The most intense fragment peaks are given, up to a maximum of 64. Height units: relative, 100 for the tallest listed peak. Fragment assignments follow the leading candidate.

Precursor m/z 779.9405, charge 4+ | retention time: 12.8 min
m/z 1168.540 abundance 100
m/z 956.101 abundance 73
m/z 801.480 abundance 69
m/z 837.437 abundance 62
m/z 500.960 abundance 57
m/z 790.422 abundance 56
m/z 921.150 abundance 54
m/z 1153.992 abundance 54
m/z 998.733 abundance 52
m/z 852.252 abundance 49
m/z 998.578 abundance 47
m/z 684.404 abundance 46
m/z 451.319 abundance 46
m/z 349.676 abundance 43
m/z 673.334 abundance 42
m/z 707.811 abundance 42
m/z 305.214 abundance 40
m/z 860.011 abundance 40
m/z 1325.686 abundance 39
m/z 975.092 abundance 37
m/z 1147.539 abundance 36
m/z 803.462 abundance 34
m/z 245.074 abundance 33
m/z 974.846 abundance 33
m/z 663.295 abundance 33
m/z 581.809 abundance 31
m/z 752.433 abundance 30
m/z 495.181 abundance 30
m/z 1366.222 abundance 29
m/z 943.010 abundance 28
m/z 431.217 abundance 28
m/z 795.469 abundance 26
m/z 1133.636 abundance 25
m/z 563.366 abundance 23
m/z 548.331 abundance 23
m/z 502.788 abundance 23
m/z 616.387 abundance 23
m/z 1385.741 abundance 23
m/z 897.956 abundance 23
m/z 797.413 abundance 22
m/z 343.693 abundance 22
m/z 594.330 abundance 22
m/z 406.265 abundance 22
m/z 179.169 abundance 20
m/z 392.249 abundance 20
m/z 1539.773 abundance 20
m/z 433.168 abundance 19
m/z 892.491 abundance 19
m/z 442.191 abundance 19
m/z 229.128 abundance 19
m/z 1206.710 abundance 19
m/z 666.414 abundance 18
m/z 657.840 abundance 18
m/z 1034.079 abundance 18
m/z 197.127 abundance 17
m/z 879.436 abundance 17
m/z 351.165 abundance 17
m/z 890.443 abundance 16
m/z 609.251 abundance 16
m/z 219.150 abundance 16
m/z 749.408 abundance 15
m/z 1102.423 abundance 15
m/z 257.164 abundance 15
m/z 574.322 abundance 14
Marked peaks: 451.319 = y1, 795.469 = y4, 752.433 = y10(2+), 1034.079 = y15(2+), 943.010 = b13(2+), 666.414 = a3, 305.214 = intact tag
Top hit: [TMTpro]-LFEDQLALEHLDRPQLVALC[Carbamidomethyl]K[TMTpro] (confidence 90%)
Mods: a TMTpro tag on the N-terminus, carbamidomethylation on C20 and a TMTpro tag on K21
Chemical formula: C128[13C]14H232N32[15N]4O39S
Theoretical neutral mass: 3115.7349 Da
Share of listed intensity explained: 10%
Cleavages seen: 5 of 20
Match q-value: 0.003
Protein's organism: Homo sapiens
Observed mass: 3115.733 Da
Residues whose order the peaks leave open: L1-L6, A7-L11, D12-R13, P14-V17, A18-C20

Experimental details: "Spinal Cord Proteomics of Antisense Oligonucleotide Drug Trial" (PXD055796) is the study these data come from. Sample origin: Homo sapiens. Cleaved with trypsin. Instrument: Orbitrap Astral; fragmentation: HCD.